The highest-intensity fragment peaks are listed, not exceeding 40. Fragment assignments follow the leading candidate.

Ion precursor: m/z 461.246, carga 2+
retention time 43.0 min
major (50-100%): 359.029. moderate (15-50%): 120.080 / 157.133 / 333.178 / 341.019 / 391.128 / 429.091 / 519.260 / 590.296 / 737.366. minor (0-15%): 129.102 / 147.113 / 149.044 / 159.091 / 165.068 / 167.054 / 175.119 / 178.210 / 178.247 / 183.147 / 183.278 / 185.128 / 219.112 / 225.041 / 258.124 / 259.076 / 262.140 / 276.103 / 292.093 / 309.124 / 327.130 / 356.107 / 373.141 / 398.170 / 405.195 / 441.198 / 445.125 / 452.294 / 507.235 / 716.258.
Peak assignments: 147.113 [y1]; 262.140 [y2]; 333.178 [y3]; 519.260 [y4]; 590.296 [y5]; 737.366 [y6]; 185.128 [b2]; 129.102 [y1-H2O]; 157.133 [a2]; 405.195 [FAW internal]; 120.080 [Imm-F]; 159.091 [Imm-W]
Peptide: ALFAWADK
Confidence: 99%
Monoisotopic mass: 920.4756 Da
Bonds covered: 6 of 7
Protein match: Uncharacterized protein (I4F81_004157, A0ACC3BU52)
Protein positions: 292-299
Precursor neutral mass: 920.477 Da

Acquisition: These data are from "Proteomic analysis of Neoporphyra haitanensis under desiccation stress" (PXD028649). Material from Pyropia haitanensis was analysed. The sample was digested using trypsin. Acquired on Orbitrap Fusion Lumos with HCD.